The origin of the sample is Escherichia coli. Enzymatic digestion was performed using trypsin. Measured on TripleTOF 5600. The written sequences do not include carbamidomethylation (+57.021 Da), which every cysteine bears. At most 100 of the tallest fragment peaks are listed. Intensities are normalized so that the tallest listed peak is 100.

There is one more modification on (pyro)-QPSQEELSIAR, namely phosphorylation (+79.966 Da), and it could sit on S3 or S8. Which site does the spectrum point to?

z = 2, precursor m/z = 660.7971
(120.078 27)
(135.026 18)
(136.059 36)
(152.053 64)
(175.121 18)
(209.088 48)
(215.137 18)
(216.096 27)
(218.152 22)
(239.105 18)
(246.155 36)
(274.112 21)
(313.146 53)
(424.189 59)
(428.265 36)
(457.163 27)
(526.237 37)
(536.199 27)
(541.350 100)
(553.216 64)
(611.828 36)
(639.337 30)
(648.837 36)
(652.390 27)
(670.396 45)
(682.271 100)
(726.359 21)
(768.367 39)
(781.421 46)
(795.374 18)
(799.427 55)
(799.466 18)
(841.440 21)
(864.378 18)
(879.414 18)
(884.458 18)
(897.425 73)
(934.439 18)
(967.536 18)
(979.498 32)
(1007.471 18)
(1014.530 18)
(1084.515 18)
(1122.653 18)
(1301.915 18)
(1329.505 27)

The modification resides on S8; written in full, (pyro)-QPSQEELS(ph)IAR. On the basis of b5 at 553.216, b6 at 682.271 and y7 at 897.425, the site that fits is S8, not S3.

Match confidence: 99%
Fragment annotation: 541.350: y5-98 | 682.271: b6 | 897.425: y7 | 553.216: b5 | 424.189: b4 | 799.427: y7-98 | 209.088: b2 | 670.396: y6-98 | 768.367: y6 | 526.237: y4 | 246.155: y2 | 428.265: y4-98 | 216.096: SQ internal | 536.199: b5-17 | 175.121: y1 | 864.378: b8-98 | 879.414: y7-18 | 1007.471: y8-18 | 1014.530: y9-98